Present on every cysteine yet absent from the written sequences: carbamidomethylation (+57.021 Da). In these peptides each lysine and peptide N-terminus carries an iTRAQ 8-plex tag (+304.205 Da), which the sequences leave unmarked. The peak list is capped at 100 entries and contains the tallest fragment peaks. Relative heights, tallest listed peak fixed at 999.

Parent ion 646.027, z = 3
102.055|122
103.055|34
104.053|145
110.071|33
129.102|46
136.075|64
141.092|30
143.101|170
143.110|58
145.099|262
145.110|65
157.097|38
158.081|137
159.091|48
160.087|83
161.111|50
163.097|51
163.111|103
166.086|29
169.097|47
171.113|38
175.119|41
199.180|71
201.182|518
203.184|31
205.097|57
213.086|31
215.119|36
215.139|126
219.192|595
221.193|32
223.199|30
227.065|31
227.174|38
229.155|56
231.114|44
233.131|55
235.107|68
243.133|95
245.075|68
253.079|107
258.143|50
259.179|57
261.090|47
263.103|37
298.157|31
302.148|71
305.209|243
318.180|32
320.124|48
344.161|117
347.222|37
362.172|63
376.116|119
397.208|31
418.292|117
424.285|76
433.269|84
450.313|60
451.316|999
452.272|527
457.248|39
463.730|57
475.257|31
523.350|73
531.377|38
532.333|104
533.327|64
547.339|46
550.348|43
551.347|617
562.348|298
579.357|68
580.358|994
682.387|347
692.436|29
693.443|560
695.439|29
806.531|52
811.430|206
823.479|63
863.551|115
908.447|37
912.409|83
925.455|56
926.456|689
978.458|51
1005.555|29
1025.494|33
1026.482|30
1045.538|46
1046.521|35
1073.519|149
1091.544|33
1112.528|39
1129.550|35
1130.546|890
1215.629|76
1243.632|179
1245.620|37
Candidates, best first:
  FVMEDFGLLEK (prob. 99%)
Molecular formula: C76[13C]14H142N18[15N]2O24S | Bond coverage: 9 of 10 | Stretches of unproven order: F1-V2
Peak identities: 102.055 (imm. E) | 104.053 (imm. M) | 171.113 (internal GL) | 199.180 (internal LL-CO) | 205.097 (internal FG) | 215.139 (internal LE-CO) | 227.065 (internal ED-H2O) | 227.174 (internal LL) | 231.114 (internal VM) | 235.107 (internal DF-CO) | 243.133 (internal LE) | 245.075 (internal ED) | 261.090 (internal ME) | 263.103 (internal DF) | 305.209 (tag ion) | 318.180 (internal FGL) | 320.124 (internal DFG) | 347.222 (y3 2+) | 376.116 (internal MED) | 424.285 (a1) | 451.316 (y1) | 523.350 (a2) | 551.347 (b2) | 562.348 (y2-H2O) | 580.358 (y2) | 682.387 (b3) | 693.443 (y3) | 806.531 (y4) | 811.430 (b4) | 863.551 (y5) | 908.447 (b5-H2O) | 926.456 (b5) | 1073.519 (b6) | 1112.528 (b7-H2O) | 1130.546 (b7) | 1215.629 (a8) | 1243.632 (b8)

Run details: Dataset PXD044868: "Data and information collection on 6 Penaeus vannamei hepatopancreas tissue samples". Derived from Penaeus vannamei. Experimental condition: material: hepatopancreas; treatment: white spot syndrome virus infection; time: 12 h post infection. Digested with trypsin. Analysis was carried out on Q Exactive HF.